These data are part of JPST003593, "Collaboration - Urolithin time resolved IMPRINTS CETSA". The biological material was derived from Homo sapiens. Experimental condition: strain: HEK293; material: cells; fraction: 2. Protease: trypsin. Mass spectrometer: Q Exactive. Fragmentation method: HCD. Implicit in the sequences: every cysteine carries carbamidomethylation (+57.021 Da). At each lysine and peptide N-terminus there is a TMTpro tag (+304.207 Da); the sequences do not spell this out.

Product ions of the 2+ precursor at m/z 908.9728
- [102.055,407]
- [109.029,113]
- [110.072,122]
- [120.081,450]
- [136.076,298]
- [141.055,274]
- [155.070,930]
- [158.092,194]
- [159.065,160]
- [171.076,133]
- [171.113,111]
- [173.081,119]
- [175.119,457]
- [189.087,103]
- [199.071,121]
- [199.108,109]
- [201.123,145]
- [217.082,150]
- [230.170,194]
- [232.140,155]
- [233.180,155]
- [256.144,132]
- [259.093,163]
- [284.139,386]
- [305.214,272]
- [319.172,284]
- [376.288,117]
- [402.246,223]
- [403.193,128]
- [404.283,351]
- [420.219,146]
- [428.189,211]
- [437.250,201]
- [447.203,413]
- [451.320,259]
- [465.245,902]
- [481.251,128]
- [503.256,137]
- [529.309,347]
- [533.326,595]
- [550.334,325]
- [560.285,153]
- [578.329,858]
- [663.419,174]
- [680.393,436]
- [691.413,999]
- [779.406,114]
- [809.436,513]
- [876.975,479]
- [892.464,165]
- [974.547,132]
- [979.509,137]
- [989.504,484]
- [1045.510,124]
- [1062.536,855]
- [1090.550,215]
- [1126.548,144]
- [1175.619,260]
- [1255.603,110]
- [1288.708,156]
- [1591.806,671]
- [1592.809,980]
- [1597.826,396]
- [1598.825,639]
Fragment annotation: immonium Y (136.076), y1-NH3 (158.092), y1 (175.119), y2 (232.140), tag ion (305.214), y3 (319.172), y4-NH3 (403.193), y4 (420.219), a1 (437.250), int PWY (447.203), b1 (465.245), y5-CH4SO (503.256), a2 (550.334), int IPWY (560.285), b2 (578.329), a3 (663.419), b3 (691.413), y7-CH4SO (779.406), prec-CH4SO 2+ (876.975), b5 (974.547), y9-CH4SO (1062.536), y10-CH4SO (1175.619), y11-CH4SO (1288.708)
Candidate: CIIPWYIM[+15.9949]TSGR, 99%
PTMs: oxidation on M8 | Molecular formula: C76[13C]7H130N18[15N]2O21S2 | Matched intensity: 41% | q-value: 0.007 | Protein: UDP-N-acetylhexosamine pyrophosphorylase (UAP1, Q16222) | Location: 158-169